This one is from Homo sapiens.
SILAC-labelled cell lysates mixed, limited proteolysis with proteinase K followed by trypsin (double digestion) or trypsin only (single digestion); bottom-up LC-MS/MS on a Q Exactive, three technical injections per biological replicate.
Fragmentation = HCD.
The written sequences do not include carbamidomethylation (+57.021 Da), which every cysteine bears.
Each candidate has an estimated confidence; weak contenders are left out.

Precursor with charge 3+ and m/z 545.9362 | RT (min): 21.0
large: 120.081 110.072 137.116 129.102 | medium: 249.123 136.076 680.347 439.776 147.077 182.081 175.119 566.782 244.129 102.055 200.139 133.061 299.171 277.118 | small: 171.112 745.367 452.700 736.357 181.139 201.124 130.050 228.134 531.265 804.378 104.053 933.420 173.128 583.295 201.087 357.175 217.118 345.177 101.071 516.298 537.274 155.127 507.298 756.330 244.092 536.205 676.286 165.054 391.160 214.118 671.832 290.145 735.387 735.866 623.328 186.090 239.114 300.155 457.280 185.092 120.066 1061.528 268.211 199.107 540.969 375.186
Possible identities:
* FENLAKEKEQEDR, probability 99%
Modified residues: none
Chemical formula: C69H110N20O26
Calculated mass: 1634.7900 Da
Error: -2.0 ppm
Explained intensity: 35%
Bonds covered: 9 of 12
Protein: Src substrate cortactin (CTTN, Q14247)
Protein positions: 354-366
Ions assigned:
immonium F	120.081
a2	249.123
y11^2	680.347
y1	175.119
y9^2	566.782
immonium E	102.055
internal-NLA	299.171
b2	277.118
y12-NH3^2	736.357
y8^2	531.265
y6	804.378
y7	933.420
internal-ENL	357.175
immonium Q	101.071
y5	676.286
b3	391.160
y11-NH3^2	671.832
y2	290.145
y12-H2O^2	735.866
y10^2	623.328
y8	1061.528